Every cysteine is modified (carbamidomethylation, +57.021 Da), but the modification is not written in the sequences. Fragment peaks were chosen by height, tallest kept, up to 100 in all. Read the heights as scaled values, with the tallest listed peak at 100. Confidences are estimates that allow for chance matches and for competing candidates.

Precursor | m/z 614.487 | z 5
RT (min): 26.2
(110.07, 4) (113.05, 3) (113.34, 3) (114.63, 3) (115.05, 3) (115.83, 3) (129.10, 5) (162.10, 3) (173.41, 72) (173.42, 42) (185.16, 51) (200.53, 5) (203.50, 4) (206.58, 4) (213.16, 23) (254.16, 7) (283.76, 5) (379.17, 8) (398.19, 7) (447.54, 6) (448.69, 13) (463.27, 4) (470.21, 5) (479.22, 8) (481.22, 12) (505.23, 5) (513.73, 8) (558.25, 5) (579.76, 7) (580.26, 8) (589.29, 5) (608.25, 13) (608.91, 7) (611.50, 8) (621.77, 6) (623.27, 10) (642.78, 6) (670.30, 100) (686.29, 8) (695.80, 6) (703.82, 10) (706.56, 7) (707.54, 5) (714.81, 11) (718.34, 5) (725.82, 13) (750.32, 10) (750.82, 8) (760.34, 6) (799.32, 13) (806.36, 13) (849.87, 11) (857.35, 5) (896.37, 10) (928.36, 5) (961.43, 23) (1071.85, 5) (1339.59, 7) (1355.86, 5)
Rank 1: LVPRPGSGSSSGSSNSGSQPGSHPGSQSGSGER, low
Fragment annotation: Imm-H at 110.07; a(2) at 185.16; b(2) at 213.16; int PGSH at 379.17; y(10)^2+ at 481.22; y(5) at 505.23; y(13)^2+ at 621.77; y(14)^2+ at 670.30; y(15)-NH3^2+ at 725.82; y(17)^2+ at 806.36; y(18)^2+ at 849.87; y(10) at 961.43; y(14) at 1339.59

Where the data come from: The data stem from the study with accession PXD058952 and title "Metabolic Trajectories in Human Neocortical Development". The analysed material came from Homo sapiens. Peptides were generated by digestion with trypsin. Instrument: Orbitrap Fusion (fragmentation by HCD).